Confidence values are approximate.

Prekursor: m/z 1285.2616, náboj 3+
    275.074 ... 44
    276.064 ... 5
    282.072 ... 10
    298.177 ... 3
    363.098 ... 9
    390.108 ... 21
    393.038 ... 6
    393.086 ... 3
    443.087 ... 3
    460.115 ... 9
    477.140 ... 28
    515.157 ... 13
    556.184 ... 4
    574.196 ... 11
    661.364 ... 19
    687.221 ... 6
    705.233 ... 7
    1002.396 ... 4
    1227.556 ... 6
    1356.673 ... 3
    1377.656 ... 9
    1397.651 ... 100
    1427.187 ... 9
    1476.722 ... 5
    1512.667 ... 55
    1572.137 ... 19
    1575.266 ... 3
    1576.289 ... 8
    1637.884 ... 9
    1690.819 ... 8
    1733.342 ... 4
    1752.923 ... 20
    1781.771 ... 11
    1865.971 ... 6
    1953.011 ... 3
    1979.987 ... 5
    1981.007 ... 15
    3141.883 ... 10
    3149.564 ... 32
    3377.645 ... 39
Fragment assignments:
| m/z | ion |
|---|---|
| 661.364 | y(7) |
| 1227.556 | y(11) |
| 1397.651 | y(13) |
| 1512.667 | y(14) |
| 1781.771 | y(17) |
| 3149.564 | y(30) |
| 1575.266 | y(30)^2+ |
| 3377.645 | y(32) |
| 390.108 | b(3) |
| 477.140 | b(4) |
| 574.196 | b(5) |
| 705.233 | b(6) |
| 1002.396 | b(9) |
| 460.115 | b(4)-17 |
| 556.184 | b(5)-18 |
| 687.221 | b(6)-18 |
| 276.064 | int C[+57.0215]D |
| 298.177 | int PTV |
| 363.098 | int C[+57.0215]DS |
Suggested sequence: NC[+57.0215]DSPMPTVVSTLTISNVRPGDDGIYNC[+57.0215]EGLSGATR
Estimated confidence: 90%
PTMs: carbamidomethylation on C2 and carbamidomethylation on C28
Formula: C158H257N47O59S3
Calculated monoisotopic mass: 3852.7717 Da
Error: -2.3 ppm
Cleavages seen: 10 of 35
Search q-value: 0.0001
Observed mass: 3852.763 Da

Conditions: Sample from Schistosoma mansoni. Experimental condition: material: esophageal fragment; time: adult, 45 days after mouse infection. Enzymatic digestion was performed using trypsin.